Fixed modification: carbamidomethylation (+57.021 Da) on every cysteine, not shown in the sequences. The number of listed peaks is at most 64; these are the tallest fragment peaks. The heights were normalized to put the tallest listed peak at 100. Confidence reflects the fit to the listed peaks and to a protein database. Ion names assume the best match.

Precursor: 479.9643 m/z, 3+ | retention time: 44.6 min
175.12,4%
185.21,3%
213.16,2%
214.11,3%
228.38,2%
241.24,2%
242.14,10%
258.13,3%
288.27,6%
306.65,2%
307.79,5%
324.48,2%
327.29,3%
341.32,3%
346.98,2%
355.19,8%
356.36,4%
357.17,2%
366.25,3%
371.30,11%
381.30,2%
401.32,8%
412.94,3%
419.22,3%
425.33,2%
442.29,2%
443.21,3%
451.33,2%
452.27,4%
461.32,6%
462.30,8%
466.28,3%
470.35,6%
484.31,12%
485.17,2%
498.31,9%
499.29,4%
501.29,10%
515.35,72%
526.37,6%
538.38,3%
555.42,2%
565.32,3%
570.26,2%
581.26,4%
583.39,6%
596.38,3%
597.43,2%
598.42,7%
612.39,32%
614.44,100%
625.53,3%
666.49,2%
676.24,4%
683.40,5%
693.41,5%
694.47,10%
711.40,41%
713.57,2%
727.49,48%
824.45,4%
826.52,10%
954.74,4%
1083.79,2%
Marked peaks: 175.12 = y(1) +R; 288.27 = y(2) +I; 401.32 = y(3) +L; 515.35 = y(4) +N; 614.44 = y(5) +V; 727.49 = y(6) +L; 826.52 = y(7) +V; 954.74 = y(8) +Q; 1083.79 = y(9) +E; 242.14 = b(2) +IQ; 355.19 = b(3) +I; 484.31 = b(4) +E; 612.39 = b(5) +Q; 711.40 = b(6) +V; 824.45 = b(7) +L; 462.30 = b(8)++ +V; 498.31 = y(4)-NH3; 596.38 = y(5)-H2O; 466.28 = b(4)-H2O; 693.41 = b(6)-H2O; 694.47 = b(6)-NH3; 214.11 = a(2); 327.29 = a(3); 485.17 = b(4) isotope; 499.29 = y(4)-NH3 isotope
Match: IQIEQVLVNLIR - 99%
Mods: none
Formula: C65H116N18O18
Explained intensity: 74%
Bond coverage: 10 of 11
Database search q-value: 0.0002

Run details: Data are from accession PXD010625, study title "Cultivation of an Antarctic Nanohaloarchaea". Sample conditions: run type: fraction series; organism: Candidatus Nanohaloarchaeum antarcticus with Halorubrum lacusprofundi (enrichment co-culture); material: cells (whole cell protein extract); extract: SDS-PAGE gel slice, in-gel trypsin digest; fraction: gel slice 52-95 kDa. Peptides were produced with trypsin as the protease. Mass spectrometer: Orbitrap Fusion Lumos. Low-resolution MS/MS; allow 0.5 m/z on fragment masses.